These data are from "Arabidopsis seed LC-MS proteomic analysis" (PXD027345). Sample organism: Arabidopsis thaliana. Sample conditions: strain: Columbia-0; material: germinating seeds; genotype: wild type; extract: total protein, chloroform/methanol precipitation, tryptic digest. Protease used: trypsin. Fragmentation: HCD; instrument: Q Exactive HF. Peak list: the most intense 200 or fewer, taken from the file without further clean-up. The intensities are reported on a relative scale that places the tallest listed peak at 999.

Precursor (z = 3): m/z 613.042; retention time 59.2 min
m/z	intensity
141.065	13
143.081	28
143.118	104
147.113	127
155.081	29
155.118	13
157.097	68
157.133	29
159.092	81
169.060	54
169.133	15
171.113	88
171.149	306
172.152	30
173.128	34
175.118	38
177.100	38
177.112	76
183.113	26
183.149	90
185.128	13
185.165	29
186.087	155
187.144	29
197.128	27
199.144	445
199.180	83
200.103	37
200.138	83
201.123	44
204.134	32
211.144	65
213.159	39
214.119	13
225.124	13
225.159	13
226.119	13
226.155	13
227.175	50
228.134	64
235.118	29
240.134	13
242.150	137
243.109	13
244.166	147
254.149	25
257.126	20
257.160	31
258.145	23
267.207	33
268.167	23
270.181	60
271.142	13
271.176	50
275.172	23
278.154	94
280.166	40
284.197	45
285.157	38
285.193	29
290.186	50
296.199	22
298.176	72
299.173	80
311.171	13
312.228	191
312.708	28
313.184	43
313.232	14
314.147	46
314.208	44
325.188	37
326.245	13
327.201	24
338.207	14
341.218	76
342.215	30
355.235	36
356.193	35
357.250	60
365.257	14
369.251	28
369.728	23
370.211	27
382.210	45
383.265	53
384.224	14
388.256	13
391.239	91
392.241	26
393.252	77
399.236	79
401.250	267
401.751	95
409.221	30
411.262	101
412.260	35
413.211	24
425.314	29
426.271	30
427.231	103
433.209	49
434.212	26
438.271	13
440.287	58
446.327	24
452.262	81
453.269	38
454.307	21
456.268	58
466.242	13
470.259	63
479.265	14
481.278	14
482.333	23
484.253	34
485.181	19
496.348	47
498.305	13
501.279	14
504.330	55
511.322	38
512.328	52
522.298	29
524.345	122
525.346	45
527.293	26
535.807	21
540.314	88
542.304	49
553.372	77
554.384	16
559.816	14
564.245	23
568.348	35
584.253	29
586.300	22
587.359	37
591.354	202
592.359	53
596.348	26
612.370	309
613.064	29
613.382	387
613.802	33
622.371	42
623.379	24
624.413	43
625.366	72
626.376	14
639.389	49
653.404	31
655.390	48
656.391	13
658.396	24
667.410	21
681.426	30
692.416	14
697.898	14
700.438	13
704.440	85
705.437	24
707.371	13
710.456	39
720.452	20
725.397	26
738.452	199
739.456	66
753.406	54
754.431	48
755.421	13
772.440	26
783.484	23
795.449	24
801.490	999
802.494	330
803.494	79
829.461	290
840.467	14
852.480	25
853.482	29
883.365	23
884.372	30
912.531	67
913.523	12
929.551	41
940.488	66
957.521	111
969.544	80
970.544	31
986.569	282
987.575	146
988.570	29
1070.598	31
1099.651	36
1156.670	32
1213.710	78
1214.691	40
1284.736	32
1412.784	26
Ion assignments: 147.113 y1; 278.154 y2; 391.239 y3; 591.354 y5; 704.440 y6; 801.490 y7; 401.250 y7++; 929.551 y8; 986.569 y9; 1099.651 y10; 1156.670 y11; 1213.710 y12; 1284.736 y13; 1412.784 y15; 199.144 b2; 312.228 b3; 425.314 b4; 482.333 b5; 553.372 b6; 624.413 b7; 681.426 b8; 738.452 b9; 783.484 y7-H2O; 912.531 y8-NH3; 456.268 y8-H2O++; 969.544 y9-NH3; 697.898 y15-H2O++; 754.431 y16-H2O++; 171.149 a2; 710.456 a9; 143.081 internal AA; 143.118 internal LG-CO; 171.113 internal LG; 173.128 internal LS-CO; 183.113 internal LS-H2O; 183.149 internal PL-CO; 185.165 internal VI-CO; 186.087 internal GQ; 199.180 internal IL-CO; 200.103 internal GAA; 201.123 internal LS; 211.144 internal PL; 213.159 internal VI; 226.119 internal QP; 227.175 internal IL; 228.134 internal GGI; 242.150 internal LGA; 257.126 internal GAAG; 280.166 internal PLS-H2O; 284.197 internal ILG; 285.157 internal GGIG; 296.199 internal LSL-H2O; 298.176 internal PLS; 299.173 internal IGQ; 314.208 internal LSL; 326.245 internal VIL; 355.235 internal ILGA; 356.193 internal GIGQ; 383.265 internal VILG; 411.262 internal PLSL; 524.345 internal PLSLL; 655.390 internal PLSLLM; 172.152 a2 iso1; 313.232 b3 iso1; 392.241 y3 iso1; 401.751 y7++ iso1; 525.346 internal PLSLL iso1; 592.359 y5 iso1; 656.391 internal PLSLLM iso1; 705.437 y6 iso1; 739.456 b9 iso1; 802.494 y7 iso1; 803.494 y7 iso2; 970.544 y9-NH3 iso1; 987.575 y9 iso1; 988.570 y9 iso2
Proposed peptides:
* VVILGAAGGIGQPLSLLMK (99%)
Modified residues: none
Monoisotopic mass: 1836.0907 Da
Backbone bonds with an ion: 16 of 18
Order not shown by the fragments: S15-L16